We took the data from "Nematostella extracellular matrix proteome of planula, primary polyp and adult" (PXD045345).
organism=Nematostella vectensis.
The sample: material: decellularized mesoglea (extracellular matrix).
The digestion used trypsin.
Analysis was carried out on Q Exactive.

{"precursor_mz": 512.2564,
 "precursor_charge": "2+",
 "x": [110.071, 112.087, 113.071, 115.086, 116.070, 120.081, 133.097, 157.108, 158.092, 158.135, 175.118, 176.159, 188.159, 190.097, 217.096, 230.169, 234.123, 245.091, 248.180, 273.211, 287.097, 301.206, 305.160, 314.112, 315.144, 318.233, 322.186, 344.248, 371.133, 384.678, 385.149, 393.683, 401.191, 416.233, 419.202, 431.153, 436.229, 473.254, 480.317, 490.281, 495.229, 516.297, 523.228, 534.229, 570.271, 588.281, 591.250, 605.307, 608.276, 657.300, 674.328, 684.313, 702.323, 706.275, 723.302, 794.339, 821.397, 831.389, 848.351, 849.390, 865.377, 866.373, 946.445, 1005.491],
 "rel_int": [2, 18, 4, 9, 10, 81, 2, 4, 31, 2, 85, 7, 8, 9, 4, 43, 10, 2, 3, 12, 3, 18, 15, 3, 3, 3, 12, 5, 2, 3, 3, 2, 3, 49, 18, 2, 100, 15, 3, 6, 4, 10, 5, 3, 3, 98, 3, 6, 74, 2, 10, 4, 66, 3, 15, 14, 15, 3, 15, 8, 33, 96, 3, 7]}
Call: (+229.16)-ADGDNFR [very high, 99%]
Mods: a TMT 6/10/11-plex tag on the N-terminus; Chemical formula: C40[13C]4H67N12[15N]O15; Precursor mass error: -0.2 ppm; From protein: Dynein heavy chain, cytoplasmic (NEMVEDRAFT_v1g241316, A7RXA1); Taxon: Nematostella vectensis; Residues the ladder does not order: none
Ions assigned:
m/z 175.12: y1
m/z 322.19: y2
m/z 436.23: y3
m/z 608.28: y5
m/z 723.30: y6
m/z 301.21: b1
m/z 416.23: b2
m/z 473.25: b3
m/z 588.28: b4
m/z 702.32: b5
m/z 849.39: b6
m/z 157.11: y1-H2O
m/z 158.09: y1-NH3
m/z 305.16: y2-NH3
m/z 419.20: y3-NH3
m/z 534.23: y4-NH3
m/z 591.25: y5-NH3
m/z 706.28: y6-NH3
m/z 570.27: b4-H2O
m/z 684.31: b5-H2O
m/z 273.21: a1
m/z 674.33: a5
m/z 821.40: a6
m/z 287.10: internal-GDN
m/z 112.09: R-NH3 immonium
m/z 120.08: F immonium
m/z 230.17: tag ion